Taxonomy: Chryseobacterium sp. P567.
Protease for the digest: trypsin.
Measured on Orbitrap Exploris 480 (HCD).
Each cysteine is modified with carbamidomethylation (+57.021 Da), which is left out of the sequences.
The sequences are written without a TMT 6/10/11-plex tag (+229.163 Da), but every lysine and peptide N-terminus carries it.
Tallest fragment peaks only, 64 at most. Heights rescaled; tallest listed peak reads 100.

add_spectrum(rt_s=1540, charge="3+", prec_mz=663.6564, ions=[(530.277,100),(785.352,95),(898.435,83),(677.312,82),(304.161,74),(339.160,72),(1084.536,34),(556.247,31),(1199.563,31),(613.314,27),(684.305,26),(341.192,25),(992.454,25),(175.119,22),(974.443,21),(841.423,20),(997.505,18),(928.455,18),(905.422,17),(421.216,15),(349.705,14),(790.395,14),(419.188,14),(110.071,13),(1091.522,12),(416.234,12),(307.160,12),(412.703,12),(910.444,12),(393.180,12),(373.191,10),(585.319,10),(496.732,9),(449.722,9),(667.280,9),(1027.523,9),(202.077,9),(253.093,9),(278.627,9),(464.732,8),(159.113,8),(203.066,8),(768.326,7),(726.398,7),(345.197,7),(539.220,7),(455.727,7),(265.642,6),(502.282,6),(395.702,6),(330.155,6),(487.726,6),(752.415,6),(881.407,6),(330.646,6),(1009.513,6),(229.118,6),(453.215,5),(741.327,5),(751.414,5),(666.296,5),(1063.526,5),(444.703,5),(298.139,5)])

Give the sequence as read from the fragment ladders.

The precursor, m/z 663.6564 with charge state 3+, has neutral mass 1987.947 Da.

With water plus a proton (19.018) as the starting point, the y ladder from the C-terminus reads:
y1 175.119: +156.101 = R
y2 304.161: +129.042 = E
y3 419.188: +115.027 = D
y4 556.247: +137.059 = H
y5 684.305: +128.058 = Q
y6 785.352: +101.047 = T
y7 898.435: +113.083 = L/I
y8 997.505: +99.070 = V
y9 1084.536: +87.031 = S
y10 1199.563: +115.027 = D
Whole peptide (MH+) minus the last y ion: 789.39 = an unassigned stretch

b ladder, starting at 1.007 for a proton, read from the N-terminus:
b1 345.197: +344.190 = D with the terminal +229.16
b2 416.234: +71.037 = A
b3 530.277: +114.043 = N
b4 677.312: +147.035 = M(+15.99)
b5 790.395: +113.083 = L/I
b6 905.422: +115.027 = D
b7 992.454: +87.032 = S
b8 1091.522: +99.068 = V

Matched to DANM(ox)IDSVITQHDER, 1987.947 Da calc. The steps do not tell L from I, so the letters chosen there are not shown by the ladders.

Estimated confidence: 0.99
Annotation:
m/z 175.119: y1
m/z 304.161: y2
m/z 419.188: y3
m/z 556.247: y4
m/z 278.627: y4^2
m/z 684.305: y5
m/z 785.352: y6
m/z 393.180: y6^2
m/z 898.435: y7
m/z 449.722: y7^2
m/z 997.505: y8
m/z 1084.536: y9
m/z 1199.563: y10
m/z 345.197: b1
m/z 416.234: b2
m/z 530.277: b3
m/z 677.312: b4
m/z 790.395: b5
m/z 905.422: b6
m/z 992.454: b7
m/z 1091.522: b8
m/z 539.220: y4-NH3
m/z 666.296: y5-H2O
m/z 667.280: y5-NH3
m/z 768.326: y6-NH3
m/z 881.407: y7-NH3
m/z 613.314: b4-CH4SO
m/z 726.398: b5-CH4SO
m/z 841.423: b6-CH4SO
m/z 928.455: b7-CH4SO
m/z 974.443: b7-H2O
m/z 1027.523: b8-CH4SO
m/z 502.282: a3
m/z 1063.526: a8
m/z 203.066: internal DS
m/z 229.118: internal ID
m/z 253.093: internal HD
m/z 110.071: imm(H)